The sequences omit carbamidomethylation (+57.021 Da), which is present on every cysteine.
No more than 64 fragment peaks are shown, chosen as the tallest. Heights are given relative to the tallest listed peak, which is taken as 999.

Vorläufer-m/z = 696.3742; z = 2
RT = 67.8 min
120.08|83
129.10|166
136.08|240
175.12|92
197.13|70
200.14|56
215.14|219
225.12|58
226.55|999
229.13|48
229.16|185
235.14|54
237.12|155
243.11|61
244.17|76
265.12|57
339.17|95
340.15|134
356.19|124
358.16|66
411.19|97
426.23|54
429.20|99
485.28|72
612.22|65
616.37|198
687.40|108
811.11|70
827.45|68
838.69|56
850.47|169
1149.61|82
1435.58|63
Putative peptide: ELDALYAPTSAKL
Conf.: 99%
Other possibilities: none in contention
Modified residues: none
Formula: C63H102N14O21
Mass error: -0.4 ppm
Explained intensity: 35%
Cleavages seen: 6 of 12
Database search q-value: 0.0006
Order taken from the database: E1-L2, P8-L13
Peak labels: 136.08 Y immonium, 215.14 a2, 225.12 b2-H2O, 340.15 b3-H2O, 358.16 b3, 411.19 b4-H2O, 429.20 b4, 616.37 y6, 687.40 y7, 850.47 y8, 1149.61 y11

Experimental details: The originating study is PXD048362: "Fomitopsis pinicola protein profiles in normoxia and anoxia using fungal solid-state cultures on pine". The sample was sourced from Fomitopsis pinicola. Protease used: trypsin. Instrument of acquisition: Orbitrap Exploris 480.